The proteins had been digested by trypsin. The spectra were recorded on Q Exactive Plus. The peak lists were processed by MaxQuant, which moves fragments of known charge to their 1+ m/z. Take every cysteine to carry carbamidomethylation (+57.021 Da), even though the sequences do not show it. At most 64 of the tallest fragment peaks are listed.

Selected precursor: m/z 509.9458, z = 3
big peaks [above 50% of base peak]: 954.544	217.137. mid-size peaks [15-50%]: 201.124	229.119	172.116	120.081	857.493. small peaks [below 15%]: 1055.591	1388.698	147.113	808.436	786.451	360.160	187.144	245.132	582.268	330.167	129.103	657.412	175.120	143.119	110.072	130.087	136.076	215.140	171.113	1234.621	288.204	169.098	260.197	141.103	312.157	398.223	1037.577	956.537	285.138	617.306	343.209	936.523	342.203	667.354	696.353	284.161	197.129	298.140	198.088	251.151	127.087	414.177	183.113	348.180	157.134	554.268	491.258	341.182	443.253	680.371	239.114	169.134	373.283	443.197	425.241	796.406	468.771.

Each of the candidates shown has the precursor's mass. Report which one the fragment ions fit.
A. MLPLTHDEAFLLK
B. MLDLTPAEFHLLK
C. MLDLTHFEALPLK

Best fit: B

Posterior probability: 0.99
Assignments: 147.113 [y1 +K], 260.197 [y2 +L], 373.283 [y3 +L], 187.144 [y3(2+)], 657.412 [y5 +FH], 786.451 [y6 +E], 857.493 [y7 +A], 954.544 [y8 +P], 1055.591 [y9 +T], 245.132 [b2 +ML], 360.160 [b3 +D], 129.103 [y1-H2O], 130.087 [y1-NH3], 936.523 [y8-H2O], 468.771 [y8-H2O(2+)], 1037.577 [y9-H2O], 217.137 [a2], 141.103 [internal-PA-CO], 169.098 [internal-PA], 197.129 [internal-LT-H2O], 201.124 [internal-LD-CO], 215.140 [internal-LT], 229.119 [internal-LD], 251.151 [internal-HL], 298.140 [internal-PAE], 312.157 [internal-DLT-H2O], 330.167 [internal-DLT], 342.203 [internal-LDL], 398.223 [internal-FHL], 414.177 [internal-EFH], 443.253 [internal-LDLT], 582.268 [internal-PAEFH], 110.072 [imm(H)], 120.081 [imm(F)]